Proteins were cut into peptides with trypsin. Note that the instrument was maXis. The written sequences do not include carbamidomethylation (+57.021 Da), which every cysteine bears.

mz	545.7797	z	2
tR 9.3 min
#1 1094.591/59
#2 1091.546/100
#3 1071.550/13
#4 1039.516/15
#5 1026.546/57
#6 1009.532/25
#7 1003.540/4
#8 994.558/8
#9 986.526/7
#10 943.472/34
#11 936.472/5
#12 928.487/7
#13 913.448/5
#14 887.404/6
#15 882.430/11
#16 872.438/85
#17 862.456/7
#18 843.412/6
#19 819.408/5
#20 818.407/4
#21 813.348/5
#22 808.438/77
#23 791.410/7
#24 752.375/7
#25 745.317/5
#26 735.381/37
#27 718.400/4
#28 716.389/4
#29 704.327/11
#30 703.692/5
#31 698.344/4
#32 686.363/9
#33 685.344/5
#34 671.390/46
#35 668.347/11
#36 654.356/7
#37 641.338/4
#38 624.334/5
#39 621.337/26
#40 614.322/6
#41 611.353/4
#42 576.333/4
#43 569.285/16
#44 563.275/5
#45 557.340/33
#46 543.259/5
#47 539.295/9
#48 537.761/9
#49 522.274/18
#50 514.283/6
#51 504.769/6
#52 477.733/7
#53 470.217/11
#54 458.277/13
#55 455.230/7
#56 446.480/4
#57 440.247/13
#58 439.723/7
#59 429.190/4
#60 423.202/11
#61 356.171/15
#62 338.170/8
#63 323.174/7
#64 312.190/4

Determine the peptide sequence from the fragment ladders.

The precursor is at m/z 545.7797, its charge is 2+, and its neutral mass is 1089.545 Da.

Stepping through the y ions from the C-terminus, beginning from water plus a proton (19.018):
y? 423.202: +404.184 = residues not identified by this step
y? 522.274: +99.072 = V
y? 621.337: +99.063 = V
y? 735.381: +114.044 = N
y? 872.438: +137.057 = H
y? 943.472: +71.034 = A
The whole peptide (MH+) lies 147.08 above the last y ion, matching F

Starting from a proton (1.007), the b series reads from the N-terminus:
b? 356.171: +355.164 = residues not identified by this step
b? 470.217: +114.046 = N
b? 569.285: +99.068 = V
b? 668.347: +99.062 = V
Interval from the last b ion to the full peptide (MH+ less H2O): 404.19 = residues not identified by this step

The steps fix FAHNVV(404.184 Da), where a mass stands for residues that they leave open.

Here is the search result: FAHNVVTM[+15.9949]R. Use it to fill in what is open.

Gap 404.184 -> TM[+15.9949]R (404.184)
Peptide mass: 1089.539 Da (calculated).

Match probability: 90%
Fragment assignments: 356.171 = b3; 423.202 = y3; 470.217 = b4; 522.274 = y4; 557.340 = y5-CH4SO; 569.285 = b5; 621.337 = y5; 668.347 = b6; 735.381 = y6; 752.375 = b7-NH3; 808.438 = y7-CH4SO; 872.438 = y7; 943.472 = y8